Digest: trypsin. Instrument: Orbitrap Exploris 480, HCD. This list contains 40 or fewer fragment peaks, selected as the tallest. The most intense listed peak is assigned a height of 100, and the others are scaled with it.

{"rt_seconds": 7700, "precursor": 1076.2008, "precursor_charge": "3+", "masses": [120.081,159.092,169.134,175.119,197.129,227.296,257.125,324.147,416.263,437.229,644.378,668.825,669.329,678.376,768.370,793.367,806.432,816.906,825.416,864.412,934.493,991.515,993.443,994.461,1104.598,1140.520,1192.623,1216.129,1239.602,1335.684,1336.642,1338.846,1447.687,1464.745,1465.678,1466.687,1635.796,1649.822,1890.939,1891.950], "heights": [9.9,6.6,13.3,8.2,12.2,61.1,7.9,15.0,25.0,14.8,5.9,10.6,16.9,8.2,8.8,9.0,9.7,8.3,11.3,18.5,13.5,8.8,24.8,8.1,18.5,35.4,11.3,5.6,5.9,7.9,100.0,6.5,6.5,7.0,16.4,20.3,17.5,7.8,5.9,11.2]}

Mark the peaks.
immonium F at 120.081, immonium W at 159.092, internal PV-CO at 169.134, y(1) at 175.119, internal PV at 197.129, internal QQ at 257.125, b(2) at 324.147, y(3) at 416.263, b(3) at 437.229, y(5) at 644.378, y(11)(2+) at 668.825, y(11)(2+) 13C at 669.329, b(5) at 678.376, y(6) at 793.367, b(6) at 806.432, y(7) at 864.412, b(7) at 934.493, b(8) at 991.515, y(8) at 993.443, b(9) at 1104.598, y(9) at 1140.520, b(12) at 1335.684, y(11) at 1336.642, y(12)-H2O at 1447.687, y(12) at 1465.678, y(12) 13C at 1466.687, y(14) at 1635.796, b(17) at 1890.939, b(17) 13C at 1891.950

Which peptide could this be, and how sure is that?
WHLLQQQGLSGSQQGLEPVFEAC(+45.99)LDQLR
Chance of being right: 0.99

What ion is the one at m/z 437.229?
The peak at m/z 437.229 is b(3): the first 3 residues (WHL), charge 1+.

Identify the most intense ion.
m/z 1336.642 is assigned as y(11), that is, the last 11 residues (PVFEACLDQLR), charge 1+.